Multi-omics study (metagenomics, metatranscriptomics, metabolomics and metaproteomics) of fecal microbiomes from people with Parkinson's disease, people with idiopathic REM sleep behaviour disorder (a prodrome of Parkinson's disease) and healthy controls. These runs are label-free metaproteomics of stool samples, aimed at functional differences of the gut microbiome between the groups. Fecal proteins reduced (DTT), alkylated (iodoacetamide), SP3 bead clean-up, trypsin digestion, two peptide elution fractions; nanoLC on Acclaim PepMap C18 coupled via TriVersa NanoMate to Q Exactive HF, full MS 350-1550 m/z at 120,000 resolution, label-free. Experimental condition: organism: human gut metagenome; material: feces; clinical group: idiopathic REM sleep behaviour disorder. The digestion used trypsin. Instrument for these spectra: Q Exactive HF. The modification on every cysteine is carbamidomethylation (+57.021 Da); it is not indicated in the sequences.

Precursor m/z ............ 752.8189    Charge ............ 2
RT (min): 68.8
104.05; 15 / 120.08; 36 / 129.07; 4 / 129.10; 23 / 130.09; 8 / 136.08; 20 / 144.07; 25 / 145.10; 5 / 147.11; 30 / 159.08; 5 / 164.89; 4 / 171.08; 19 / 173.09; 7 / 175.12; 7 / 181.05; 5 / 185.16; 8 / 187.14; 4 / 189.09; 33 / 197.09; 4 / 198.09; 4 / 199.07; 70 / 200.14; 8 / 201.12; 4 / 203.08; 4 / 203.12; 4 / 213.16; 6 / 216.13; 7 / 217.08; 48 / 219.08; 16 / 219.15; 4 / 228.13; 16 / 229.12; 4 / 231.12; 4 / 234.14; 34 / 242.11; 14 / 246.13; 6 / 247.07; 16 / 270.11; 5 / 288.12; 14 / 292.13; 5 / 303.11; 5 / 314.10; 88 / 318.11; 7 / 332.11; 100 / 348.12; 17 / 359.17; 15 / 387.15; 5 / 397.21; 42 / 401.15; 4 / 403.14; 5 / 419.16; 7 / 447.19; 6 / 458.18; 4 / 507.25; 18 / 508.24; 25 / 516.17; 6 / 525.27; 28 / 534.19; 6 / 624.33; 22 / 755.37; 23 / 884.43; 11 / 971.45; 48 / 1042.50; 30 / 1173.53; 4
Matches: none found
Measured neutral mass: 1503.623 Da